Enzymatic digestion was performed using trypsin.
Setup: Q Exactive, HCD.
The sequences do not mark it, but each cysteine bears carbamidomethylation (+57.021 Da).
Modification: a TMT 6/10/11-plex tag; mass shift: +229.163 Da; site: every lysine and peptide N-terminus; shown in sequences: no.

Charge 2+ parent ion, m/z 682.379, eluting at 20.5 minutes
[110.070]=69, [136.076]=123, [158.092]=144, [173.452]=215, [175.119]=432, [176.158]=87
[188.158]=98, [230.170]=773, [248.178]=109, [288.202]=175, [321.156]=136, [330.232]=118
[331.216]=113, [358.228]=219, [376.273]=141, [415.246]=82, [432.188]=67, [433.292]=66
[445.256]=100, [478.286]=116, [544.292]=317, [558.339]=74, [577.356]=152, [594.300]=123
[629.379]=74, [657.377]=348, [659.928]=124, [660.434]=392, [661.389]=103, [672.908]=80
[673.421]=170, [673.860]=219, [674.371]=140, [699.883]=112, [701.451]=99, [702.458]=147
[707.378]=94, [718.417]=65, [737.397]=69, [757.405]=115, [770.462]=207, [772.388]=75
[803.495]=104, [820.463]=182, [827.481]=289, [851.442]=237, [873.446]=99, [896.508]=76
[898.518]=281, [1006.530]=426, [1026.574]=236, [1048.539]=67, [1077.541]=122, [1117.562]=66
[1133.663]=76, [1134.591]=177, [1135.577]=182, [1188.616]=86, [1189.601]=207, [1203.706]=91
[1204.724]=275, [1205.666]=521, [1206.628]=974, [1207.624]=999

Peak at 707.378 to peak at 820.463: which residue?
Difference 113.085, in line with leucine or isoleucine (L/I) (residue mass 113.084).

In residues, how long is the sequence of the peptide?
10 residues.

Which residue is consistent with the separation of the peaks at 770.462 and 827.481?
A difference of 57.019 is observed; it matches glycine (G), residue mass 57.021.

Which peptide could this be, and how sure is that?
QGELLGAQYR
Confidence: 0.99
Other possibilities: none in contention

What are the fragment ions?
y1	175.119
y5	594.300
y6	707.378
y7	820.463
y9	1006.530
b1	358.228
b2	415.246
b3	544.292
b4	657.377
b5	770.462
b6	827.481
b7	898.518
b8	1026.574
y1-NH3	158.092
y2-NH3	321.156
a1	330.232
a4	629.379
parent-NH3 2+	673.860
Y immonium	136.076
whole tag	230.170

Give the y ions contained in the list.
y1, y5, y6, y7 and y9.

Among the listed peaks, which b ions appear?
b1, b2, b3, b4, b5, b6, b7 and b8.

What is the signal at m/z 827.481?
Ion: b6. m/z: 827.481. Corresponds to the first 6 residues (QGELLG), charge 1+.

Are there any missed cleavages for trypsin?
None present.